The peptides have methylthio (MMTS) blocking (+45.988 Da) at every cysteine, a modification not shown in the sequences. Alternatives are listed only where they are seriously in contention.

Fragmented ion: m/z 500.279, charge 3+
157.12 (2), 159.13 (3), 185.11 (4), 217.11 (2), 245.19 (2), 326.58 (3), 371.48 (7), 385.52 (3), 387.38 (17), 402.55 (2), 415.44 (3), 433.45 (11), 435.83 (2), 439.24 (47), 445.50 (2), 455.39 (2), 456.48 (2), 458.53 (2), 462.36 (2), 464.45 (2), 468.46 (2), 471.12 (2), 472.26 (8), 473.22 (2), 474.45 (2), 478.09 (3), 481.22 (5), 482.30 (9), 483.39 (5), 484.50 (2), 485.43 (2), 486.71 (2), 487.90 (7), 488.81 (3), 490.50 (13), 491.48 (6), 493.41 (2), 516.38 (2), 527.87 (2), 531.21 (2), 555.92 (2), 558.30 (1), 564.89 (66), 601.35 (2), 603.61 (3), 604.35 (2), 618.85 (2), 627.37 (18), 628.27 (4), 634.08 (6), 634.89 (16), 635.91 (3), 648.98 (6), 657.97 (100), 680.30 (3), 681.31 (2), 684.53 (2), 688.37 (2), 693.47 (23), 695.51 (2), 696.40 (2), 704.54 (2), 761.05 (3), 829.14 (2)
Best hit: IAWPTKEDLVQAK
Reliability: 0.98
Mods: none
Theoretical neutral mass: 1497.8191 Da
Share of listed intensity explained: 52%
Backbone bonds with an ion: 3 of 12
Organism: Bemisia tabaci
Observed mass: 1497.815 Da
Residues the ladder does not order: P4-K13
Fragment annotation: 159.13 is imm. W, 185.11 is b2, 439.24 is y11^3+, 564.89 is y10^2+, 657.97 is y11^2+, 693.47 is y12^2+

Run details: The sample under study is from Bemisia tabaci. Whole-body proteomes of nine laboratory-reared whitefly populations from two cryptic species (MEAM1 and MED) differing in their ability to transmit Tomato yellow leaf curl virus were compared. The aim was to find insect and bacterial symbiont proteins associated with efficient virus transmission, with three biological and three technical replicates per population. Recorded for this sample: material: whole adult insects; medium: cotton seedlings. Cleaved with trypsin. The instrument used was LTQ Orbitrap Velos. Fragment tolerance: 0.5 m/z.